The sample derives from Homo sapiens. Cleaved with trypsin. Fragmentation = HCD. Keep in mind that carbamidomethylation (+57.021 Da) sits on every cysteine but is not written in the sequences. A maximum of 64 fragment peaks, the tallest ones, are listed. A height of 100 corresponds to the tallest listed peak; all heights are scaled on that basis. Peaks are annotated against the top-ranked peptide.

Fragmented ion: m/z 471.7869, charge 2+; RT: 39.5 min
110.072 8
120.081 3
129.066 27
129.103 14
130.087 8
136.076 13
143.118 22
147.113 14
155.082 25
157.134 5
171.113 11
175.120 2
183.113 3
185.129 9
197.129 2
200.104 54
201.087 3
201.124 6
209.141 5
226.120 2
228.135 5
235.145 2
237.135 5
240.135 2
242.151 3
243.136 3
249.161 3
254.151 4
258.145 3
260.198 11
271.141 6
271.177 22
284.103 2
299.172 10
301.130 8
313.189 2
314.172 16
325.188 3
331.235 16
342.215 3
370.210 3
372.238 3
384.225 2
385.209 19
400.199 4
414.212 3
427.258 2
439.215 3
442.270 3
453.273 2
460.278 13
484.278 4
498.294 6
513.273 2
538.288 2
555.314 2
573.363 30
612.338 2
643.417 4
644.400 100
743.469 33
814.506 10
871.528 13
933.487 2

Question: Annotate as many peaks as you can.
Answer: 147.113 y1 +K, 260.198 y2 +L, 331.235 y3 +A, 460.278 y4 +Q(+0.98), 573.363 y5 +L, 644.400 y6 +A, 743.469 y7 +V, 372.238 y7^2+, 814.506 y8 +A, 871.528 y9 +G, 129.066 b2 +AG, 200.104 b3 +A, 299.172 b4 +V, 370.210 b5 +A, 612.338 b7 +LQ(+0.98), 129.103 y1-H2O, 130.087 y1-NH3, 442.270 y4-H2O, 271.177 a4, 342.215 a5, 143.118 int(AV-CO), 157.134 int(AL-CO), 171.113 int(AV), 185.129 int(AL), 201.087 int(Q(+0.98)A), 228.135 int(GAV), 242.151 int(AVA), 243.136 int(LQ(+0.98)), 314.172 int(ALQ(+0.98)), 385.209 int(ALQ(+0.98)A), 427.258 int(LQ(+0.98)AL)

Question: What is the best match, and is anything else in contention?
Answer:
* AGAVALQ(+0.98)ALK	99%

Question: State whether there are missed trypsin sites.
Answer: Zero missed sites.